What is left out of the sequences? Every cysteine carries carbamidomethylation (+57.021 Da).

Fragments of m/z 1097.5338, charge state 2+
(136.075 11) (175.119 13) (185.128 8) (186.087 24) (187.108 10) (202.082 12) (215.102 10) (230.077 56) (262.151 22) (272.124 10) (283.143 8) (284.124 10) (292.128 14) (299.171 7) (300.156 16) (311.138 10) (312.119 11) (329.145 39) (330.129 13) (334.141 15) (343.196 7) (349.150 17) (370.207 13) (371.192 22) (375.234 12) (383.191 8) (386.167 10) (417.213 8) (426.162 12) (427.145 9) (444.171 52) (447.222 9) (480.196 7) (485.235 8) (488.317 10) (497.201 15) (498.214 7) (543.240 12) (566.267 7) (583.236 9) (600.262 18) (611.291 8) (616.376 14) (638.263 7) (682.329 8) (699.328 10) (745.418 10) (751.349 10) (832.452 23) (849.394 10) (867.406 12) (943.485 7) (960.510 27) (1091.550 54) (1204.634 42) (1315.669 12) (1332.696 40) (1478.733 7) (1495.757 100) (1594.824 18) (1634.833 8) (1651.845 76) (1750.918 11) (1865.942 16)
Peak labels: y1 (175.119), y2 (262.151), y3 (375.234), y4 (488.317), y5 (616.376), y6 (745.418), y7 (832.452), y8 (960.510), y9 (1091.550), y10 (1204.634), y11 (1332.696), y12 (1495.757), y13 (1594.824), y14 (1651.845), y15 (1750.918), y16 (1865.942), b2 (230.077), b3 (329.145), b4 (444.171), b5 (543.240), b6 (600.262), b7 (699.328), y8-NH3 (943.485), y11-NH3 (1315.669), y12-NH3 (1478.733), y14-NH3 (1634.833), b3-H2O (311.138), b3-NH3 (312.119), b4-H2O (426.162), b4-NH3 (427.145), b6-NH3 (583.236), a2 (202.082), internal-DV-CO (187.108), internal-DV (215.102), internal-DVG (272.124), internal-YQ (292.128), internal-DVD (330.129), internal-EQL (371.192), Y immonium (136.075)
Match: NDVDVGVYQLMQSEQLLSR
Certainty: 0.90
Elemental formula: C93H152N26O33S
Mass error: -9.4 ppm
Protein's organism: Homo sapiens

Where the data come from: The analysed material came from Homo sapiens. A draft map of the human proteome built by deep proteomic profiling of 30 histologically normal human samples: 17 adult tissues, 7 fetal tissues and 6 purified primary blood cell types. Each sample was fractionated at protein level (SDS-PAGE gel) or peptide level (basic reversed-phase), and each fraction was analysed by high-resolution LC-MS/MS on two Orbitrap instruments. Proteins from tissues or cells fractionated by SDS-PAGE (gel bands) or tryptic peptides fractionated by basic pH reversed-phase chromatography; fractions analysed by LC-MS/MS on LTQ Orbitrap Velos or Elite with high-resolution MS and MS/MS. Conditions of this sample: clinical group: histologically normal; time: adult; material: CD4+ T cells; extract: basic reversed-phase peptide fractionation; method: basic reversed-phase fractionation, LTQ Orbitrap Elite; fraction: 24. Fragmentation was done with HCD.